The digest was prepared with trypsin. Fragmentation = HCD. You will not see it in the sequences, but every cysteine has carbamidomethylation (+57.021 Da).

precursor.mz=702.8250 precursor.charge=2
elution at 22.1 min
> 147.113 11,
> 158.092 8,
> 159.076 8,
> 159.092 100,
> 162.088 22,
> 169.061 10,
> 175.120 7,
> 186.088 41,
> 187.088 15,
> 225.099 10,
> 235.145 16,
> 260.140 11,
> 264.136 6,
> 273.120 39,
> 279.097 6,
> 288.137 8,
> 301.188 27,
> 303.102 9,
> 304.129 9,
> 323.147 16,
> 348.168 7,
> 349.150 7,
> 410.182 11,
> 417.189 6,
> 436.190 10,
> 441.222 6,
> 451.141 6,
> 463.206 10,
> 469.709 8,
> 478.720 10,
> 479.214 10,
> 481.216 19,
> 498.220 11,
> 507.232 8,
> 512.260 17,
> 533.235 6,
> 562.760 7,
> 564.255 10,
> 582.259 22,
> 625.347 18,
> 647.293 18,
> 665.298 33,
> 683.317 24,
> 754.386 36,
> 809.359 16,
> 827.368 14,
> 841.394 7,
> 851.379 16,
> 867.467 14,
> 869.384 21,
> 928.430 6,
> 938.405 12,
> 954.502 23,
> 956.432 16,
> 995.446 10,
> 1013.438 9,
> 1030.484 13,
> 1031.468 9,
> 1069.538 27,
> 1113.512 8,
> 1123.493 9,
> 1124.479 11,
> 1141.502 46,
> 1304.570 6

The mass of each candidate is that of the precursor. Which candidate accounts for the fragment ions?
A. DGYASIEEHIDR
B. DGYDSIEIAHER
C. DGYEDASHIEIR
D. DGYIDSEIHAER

B = DGYDSIEIAHER. Matched b and y ions stand at 2 for A, 9 for B, 2 for C and 7 for D.

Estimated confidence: 99%
Matched peaks:
* 754.386 = y(6)+
* 1069.538 = y(9)+
* 954.502 = y(8)+
* 625.347 = y(5)+
* 512.260 = y(4)+
* 867.467 = y(7)+
* 158.092 = y(1)-NH3+
* 175.120 = y(1)+
* 451.141 = b(4)+
* 441.222 = y(3)+